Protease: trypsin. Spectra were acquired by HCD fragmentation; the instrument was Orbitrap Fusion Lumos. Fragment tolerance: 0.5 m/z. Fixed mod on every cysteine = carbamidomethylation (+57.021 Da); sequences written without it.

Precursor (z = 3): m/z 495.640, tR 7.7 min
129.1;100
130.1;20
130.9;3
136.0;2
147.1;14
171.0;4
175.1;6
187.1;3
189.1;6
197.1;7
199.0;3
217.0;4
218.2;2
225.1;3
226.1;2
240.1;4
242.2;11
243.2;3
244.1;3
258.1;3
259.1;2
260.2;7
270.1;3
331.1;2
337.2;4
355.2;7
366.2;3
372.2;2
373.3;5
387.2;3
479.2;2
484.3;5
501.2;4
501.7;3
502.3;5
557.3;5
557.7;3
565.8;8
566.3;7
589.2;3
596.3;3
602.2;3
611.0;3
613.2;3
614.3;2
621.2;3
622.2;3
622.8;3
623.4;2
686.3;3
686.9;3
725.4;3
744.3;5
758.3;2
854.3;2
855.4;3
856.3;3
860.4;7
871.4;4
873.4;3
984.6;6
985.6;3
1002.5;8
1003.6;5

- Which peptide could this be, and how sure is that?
  LKIKEENEKLLK
Reliability: near certain
Not ruled out: n/a

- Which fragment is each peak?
  y1 at 147.1, y2 at 260.2, y3 at 373.3, y6 at 744.3, y7 at 873.4, y8 at 1002.5, y8++ at 501.7, y9++ at 565.8, b7 at 855.4, y1-H2O at 129.1, b2-NH3 at 225.1, b3-H2O at 337.2, y8 isotope at 1003.6

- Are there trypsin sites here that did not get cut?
  The peptide has 3, after K2, K4 and K9.

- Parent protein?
  DNA topoisomerase 1 (TOP1, P11387), residues 325 to 336.

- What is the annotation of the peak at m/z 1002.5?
  m/z 1002.5 is labelled y8, which refers to the last 8 residues (EENEKLLK), charge 1+.

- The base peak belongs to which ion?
  For m/z 129.1, the assignment is y1-H2O: the last residue (K), charge 1+ after loss of water.